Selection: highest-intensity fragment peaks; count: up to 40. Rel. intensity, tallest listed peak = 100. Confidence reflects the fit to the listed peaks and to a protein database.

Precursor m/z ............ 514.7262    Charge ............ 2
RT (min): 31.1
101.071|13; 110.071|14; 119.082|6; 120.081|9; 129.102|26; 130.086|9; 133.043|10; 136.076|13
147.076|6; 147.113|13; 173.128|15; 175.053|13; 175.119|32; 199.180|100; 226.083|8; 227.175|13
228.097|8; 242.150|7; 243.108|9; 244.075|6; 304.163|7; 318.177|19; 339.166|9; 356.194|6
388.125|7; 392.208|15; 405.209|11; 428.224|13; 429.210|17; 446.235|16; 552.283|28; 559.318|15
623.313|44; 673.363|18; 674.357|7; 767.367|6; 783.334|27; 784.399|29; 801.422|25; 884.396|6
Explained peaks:
175.119 y1 +R
304.163 y2 +E
405.209 y3 +T
552.283 y4 +F
623.313 y5 +A
783.334 y6 +C[Carbamidomethyl]
884.396 y7 +T
228.097 b3-H2O
388.125 b4-H2O
120.081 F immonium
133.043 C(cam) immonium
First choice: GSTC[Carbamidomethyl]AFTER
Conf.: 0.99
Lower-ranked matches: nothing close
Modified residues: carbamidomethylation on C4
Monoisotopic mass: 1027.4393 Da
Mass error: -1.4 ppm
Matched intensity: 29%
Backbone bonds with an ion: 7 of 8
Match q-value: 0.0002
Protein's organism: Mus musculus
Measured neutral mass: 1027.438 Da
Order not shown by the fragments: G1-S2
Looks chimeric with: LIQNIQNGK/2 at m/z 514.30, with y1 147.113, b2 227.175, y3 318.177, y4 446.235, y5 559.318, y6 673.363, y7 801.422

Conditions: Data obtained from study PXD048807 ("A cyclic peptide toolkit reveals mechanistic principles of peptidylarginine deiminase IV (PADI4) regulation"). Taxonomy: Mus musculus. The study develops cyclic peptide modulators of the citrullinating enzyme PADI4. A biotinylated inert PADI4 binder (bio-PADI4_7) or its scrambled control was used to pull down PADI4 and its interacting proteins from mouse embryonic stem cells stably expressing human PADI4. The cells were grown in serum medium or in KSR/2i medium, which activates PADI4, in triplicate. Conditions of this sample: strain: E14 mouse embryonic stem cells; material: cell lysate; genotype: stable expression of human PADI4; extract: cyclic peptide pull-down. Protease: trypsin. For these measurements the instrument was Q Exactive and fragmentation was done by HCD.